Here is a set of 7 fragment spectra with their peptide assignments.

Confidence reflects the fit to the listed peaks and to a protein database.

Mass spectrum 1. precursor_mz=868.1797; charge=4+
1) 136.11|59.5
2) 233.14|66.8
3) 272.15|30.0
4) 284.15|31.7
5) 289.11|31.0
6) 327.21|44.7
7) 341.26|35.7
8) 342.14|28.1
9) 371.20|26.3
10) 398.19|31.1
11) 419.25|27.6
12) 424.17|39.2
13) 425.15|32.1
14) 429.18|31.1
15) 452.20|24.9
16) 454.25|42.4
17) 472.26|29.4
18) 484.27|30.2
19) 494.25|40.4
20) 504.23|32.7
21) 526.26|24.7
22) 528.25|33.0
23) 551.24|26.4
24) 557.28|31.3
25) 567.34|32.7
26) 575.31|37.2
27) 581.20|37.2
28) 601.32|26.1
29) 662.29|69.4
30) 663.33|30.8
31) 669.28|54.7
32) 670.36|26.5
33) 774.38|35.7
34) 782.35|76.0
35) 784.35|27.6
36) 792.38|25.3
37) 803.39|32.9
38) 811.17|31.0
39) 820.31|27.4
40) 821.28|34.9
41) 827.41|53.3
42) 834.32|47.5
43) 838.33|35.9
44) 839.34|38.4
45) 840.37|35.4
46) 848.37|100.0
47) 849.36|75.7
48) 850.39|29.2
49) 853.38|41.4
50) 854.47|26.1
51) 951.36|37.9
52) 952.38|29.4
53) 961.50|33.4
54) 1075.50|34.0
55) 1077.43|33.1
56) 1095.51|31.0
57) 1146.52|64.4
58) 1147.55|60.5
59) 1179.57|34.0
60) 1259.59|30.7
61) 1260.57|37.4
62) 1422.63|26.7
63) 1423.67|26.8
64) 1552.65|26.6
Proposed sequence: TLGISLPM(ox)C(cam)QDADSTAIAITEGIELALHQDNR
Confidence in the match: high, 90%
Fragment assignments:
ion	m/z
b3	272.15
y2	289.11
b5-H2O	454.25
b5	472.26
b6-H2O	567.34
y5	669.28
y5 iso1	670.36
y6	782.35
b16++	839.34
y7	853.38
y7 iso1	854.47
y9	1095.51

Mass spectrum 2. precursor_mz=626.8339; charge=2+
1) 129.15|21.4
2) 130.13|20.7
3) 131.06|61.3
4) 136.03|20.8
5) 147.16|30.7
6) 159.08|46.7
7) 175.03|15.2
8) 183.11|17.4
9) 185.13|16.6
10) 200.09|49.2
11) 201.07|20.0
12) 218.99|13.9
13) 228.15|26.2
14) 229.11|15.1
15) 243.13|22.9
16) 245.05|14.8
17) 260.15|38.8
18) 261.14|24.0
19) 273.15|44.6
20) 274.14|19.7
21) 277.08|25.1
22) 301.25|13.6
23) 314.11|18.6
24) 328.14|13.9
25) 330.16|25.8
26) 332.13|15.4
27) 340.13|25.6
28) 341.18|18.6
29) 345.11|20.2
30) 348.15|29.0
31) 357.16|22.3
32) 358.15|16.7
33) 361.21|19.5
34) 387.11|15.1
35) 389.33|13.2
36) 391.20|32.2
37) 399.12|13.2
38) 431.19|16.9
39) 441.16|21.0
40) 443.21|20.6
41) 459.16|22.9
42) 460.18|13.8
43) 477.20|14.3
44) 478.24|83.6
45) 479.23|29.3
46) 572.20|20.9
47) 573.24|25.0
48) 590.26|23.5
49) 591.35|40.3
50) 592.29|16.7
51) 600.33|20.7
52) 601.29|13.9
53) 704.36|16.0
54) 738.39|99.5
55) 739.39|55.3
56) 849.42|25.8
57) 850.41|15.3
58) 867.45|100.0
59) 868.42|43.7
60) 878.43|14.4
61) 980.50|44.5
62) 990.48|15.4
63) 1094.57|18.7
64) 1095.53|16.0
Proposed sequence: SANLEFISMLK
Confidence in the match: very high, 99%
Fragment assignments:
ion	m/z
y1-H2O	129.15
a2	131.06
y1	147.16
b2	159.08
y2-NH3	243.13
a3	245.05
y2	260.15
b3	273.15
y3	391.20
y4	478.24
y4 iso1	479.23
y5	591.35
y5 iso1	592.29
y6	738.39
y6 iso1	739.39
y7-H2O	849.42
y7	867.45
y7 iso1	868.42
y8	980.50
y9	1094.57
y9 iso1	1095.53

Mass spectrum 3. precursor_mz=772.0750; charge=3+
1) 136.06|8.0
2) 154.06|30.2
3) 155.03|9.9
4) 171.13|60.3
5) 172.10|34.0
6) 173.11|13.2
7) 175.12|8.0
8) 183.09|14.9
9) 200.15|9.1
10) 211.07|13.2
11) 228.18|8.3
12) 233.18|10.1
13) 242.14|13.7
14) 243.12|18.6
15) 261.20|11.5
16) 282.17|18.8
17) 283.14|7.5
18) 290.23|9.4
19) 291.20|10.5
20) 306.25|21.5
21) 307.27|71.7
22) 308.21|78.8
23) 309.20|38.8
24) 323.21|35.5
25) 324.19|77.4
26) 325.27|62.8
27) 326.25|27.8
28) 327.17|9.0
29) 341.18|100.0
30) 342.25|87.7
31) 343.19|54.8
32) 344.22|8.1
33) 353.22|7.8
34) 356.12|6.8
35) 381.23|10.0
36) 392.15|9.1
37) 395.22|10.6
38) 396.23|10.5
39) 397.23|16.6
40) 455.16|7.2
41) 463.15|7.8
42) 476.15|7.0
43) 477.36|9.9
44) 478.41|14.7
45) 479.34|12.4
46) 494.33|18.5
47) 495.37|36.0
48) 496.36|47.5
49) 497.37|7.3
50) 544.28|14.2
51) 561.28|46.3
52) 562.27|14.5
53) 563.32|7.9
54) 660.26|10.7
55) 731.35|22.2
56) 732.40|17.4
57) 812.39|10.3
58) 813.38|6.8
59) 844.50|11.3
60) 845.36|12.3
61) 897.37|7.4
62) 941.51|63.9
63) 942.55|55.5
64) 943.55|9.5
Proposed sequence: FLYQFLFEDAVPLAVPTSTR
Confidence in the match: high, 90%
Fragment assignments:
ion	m/z
imm. Y	136.06
y1	175.12
a2	233.18
b2-H2O	243.12
b2	261.20
y5-NH3	544.28
y5	561.28
y5 iso1	562.27
y6	660.26
y7	731.35
b6	812.39
b6 iso1	813.38
y8	844.50
y9	941.51

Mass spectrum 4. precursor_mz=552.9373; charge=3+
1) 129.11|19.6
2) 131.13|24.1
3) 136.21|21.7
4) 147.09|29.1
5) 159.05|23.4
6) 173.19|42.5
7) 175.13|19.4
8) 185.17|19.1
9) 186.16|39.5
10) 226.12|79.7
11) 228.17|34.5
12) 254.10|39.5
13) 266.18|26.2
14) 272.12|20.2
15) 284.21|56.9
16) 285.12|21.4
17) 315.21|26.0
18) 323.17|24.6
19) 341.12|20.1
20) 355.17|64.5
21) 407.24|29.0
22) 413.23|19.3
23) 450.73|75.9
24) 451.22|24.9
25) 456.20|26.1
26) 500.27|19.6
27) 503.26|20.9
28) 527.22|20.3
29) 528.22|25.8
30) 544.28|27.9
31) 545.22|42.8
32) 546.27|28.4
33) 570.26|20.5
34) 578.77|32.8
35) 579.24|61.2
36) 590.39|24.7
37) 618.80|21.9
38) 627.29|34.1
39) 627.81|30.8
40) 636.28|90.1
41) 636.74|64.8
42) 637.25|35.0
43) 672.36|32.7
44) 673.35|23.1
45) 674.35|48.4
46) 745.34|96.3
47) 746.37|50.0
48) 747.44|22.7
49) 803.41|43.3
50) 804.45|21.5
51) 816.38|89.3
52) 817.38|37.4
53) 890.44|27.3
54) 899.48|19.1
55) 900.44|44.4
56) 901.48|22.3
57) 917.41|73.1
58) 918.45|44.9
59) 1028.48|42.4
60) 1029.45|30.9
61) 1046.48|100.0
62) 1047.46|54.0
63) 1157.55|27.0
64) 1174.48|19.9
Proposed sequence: ASINPQETAAENFHK
Confidence in the match: very high, 99%
Fragment assignments:
ion	m/z
y1-H2O	129.11
a2	131.13
y1	147.09
b2	159.05
b3-H2O	254.10
y2-H2O	266.18
b3	272.12
y2	284.21
y3-H2O	413.23
y13+++	500.27
y4-H2O	527.22
y4-NH3	528.22
y4	545.22
y11++	636.28
y5	674.35
y6	745.34
y6 iso1	746.37
y7	816.38
y7 iso1	817.38
y8	917.41
y8 iso1	918.45
y9	1046.48
y9 iso1	1047.46
y10-NH3	1157.55
y10	1174.48

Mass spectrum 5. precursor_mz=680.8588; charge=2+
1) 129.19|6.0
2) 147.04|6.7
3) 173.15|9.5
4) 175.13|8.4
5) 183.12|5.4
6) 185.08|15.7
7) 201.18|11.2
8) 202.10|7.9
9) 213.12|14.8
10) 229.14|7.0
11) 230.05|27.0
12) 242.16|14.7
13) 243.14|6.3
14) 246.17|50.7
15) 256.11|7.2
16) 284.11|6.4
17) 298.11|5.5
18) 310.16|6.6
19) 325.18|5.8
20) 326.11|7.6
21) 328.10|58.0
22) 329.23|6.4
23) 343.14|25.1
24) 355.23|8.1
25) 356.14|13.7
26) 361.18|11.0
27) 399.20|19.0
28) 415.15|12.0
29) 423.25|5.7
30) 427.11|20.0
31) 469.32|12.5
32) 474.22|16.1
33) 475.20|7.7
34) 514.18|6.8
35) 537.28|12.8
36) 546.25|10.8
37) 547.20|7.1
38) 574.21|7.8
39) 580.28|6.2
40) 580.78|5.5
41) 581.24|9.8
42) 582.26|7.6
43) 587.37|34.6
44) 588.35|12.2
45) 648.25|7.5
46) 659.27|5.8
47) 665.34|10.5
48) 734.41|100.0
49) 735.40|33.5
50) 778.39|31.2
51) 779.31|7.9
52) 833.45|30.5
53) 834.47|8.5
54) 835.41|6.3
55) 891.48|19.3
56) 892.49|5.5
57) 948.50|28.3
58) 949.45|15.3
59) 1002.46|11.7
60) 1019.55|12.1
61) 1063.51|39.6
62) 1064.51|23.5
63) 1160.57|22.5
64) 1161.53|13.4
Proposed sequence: ISPDDVFLLDAR
Confidence in the match: very high, 99%
Fragment assignments:
ion	m/z
a2	173.15
y1	175.13
b2-H2O	183.12
b2	201.18
y2-NH3	229.14
y2	246.17
b3	298.11
y3-H2O	343.14
y3	361.18
y4	474.22
y10++	581.24
y5	587.37
y5 iso1	588.35
y6	734.41
y6 iso1	735.40
y7	833.45
y7 iso1	834.47
y8	948.50
y8 iso1	949.45
y9	1063.51
y9 iso1	1064.51
y10	1160.57
y10 iso1	1161.53

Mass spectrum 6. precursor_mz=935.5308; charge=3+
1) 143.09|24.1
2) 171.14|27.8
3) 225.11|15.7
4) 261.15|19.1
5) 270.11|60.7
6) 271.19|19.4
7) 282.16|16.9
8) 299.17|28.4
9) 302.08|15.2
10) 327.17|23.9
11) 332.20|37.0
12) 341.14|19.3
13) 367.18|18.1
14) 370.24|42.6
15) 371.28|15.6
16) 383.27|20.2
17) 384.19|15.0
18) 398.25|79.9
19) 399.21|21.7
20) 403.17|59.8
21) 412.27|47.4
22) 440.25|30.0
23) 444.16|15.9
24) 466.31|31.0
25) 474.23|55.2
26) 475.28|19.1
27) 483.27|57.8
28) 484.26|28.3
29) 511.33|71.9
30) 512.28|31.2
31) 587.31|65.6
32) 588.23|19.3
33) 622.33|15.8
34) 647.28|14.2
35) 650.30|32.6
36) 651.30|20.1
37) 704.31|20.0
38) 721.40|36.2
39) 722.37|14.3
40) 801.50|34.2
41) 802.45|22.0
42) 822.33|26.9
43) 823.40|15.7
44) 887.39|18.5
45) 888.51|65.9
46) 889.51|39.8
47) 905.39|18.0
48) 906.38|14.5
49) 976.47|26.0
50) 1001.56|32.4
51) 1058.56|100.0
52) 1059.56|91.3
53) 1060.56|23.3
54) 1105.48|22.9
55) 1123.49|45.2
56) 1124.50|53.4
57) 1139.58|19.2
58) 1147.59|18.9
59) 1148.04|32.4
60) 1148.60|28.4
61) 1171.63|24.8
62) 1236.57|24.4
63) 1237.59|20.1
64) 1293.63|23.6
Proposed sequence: GIVIGAPPSTGPIATTAEIGISTILAAANK
Confidence in the match: very high, 99%
Fragment assignments:
ion	m/z
a2	143.09
b2	171.14
y2	261.15
b3	270.11
y3	332.20
b4	383.27
y4	403.17
b5	440.25
y5	474.23
y5 iso1	475.28
b6	511.33
b6 iso1	512.28
y6	587.31
y6 iso1	588.23
y8	801.50
y8 iso1	802.45
y9	888.51
y9 iso1	889.51
y10	1001.56
y11	1058.56
y24++	1148.04
y12	1171.63

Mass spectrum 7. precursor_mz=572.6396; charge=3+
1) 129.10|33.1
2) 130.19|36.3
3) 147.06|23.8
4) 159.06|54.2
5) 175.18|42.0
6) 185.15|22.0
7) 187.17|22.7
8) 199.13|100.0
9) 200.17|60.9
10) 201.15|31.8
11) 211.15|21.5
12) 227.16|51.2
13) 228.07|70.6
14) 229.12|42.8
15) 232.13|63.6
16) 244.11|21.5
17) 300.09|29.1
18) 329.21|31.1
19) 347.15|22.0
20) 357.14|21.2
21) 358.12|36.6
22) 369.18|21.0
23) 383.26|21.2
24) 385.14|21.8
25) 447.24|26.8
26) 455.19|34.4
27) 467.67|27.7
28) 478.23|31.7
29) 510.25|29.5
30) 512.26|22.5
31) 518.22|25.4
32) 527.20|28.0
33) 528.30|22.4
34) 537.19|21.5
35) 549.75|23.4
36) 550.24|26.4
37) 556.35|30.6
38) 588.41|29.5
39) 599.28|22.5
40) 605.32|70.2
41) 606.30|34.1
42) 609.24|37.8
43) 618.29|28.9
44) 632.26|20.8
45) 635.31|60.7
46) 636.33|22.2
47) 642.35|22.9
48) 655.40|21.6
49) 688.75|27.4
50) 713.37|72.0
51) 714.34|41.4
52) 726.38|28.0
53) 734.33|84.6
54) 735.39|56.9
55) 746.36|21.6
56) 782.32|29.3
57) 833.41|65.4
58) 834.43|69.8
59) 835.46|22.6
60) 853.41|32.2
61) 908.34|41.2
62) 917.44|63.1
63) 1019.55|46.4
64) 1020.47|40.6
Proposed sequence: LLINNEWVESASGKR
Confidence in the match: very high, 99%
Fragment assignments:
ion	m/z
imm. W	159.06
y1	175.18
a2	199.13
b2	227.16
y4	447.24
y9++	510.25
y5	518.22
b5-H2O	550.24
b9++	556.35
y6	605.32
y6 iso1	606.30
y11++	632.26
b11++	635.31
y12++	688.75
y7	734.33
y8	833.41
y9	1019.55

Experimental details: Source species: Trichodesmium erythraeum IMS101. Conditions of this sample: strain: IMS101. Protein digestion was performed with trypsin. Mass spectrometer used: Orbitrap Fusion. Fragment tolerance: 0.5 m/z.